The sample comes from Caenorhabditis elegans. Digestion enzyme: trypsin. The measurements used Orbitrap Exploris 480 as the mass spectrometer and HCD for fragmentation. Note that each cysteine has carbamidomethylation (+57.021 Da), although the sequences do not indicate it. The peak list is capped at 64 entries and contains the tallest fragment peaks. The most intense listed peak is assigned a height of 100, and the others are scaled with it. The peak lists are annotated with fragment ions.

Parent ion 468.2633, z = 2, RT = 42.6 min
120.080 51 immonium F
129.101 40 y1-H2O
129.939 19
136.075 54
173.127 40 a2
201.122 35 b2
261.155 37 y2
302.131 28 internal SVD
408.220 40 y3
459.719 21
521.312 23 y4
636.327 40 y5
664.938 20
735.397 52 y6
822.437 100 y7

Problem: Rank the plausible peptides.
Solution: {"ISVDIFNK": 0.99}

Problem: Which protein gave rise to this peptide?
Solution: Papilin (mlt-11, B9WRT9), residues 2586 to 2593.

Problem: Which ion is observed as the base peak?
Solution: The peak at m/z 822.437 comes from y7, that is, the last 7 residues (SVDIFNK), charge 1+.

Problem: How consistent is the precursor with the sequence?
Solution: From the calculated m/z, 468.2635, an error of -0.4 ppm follows.

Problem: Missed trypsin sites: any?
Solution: None present.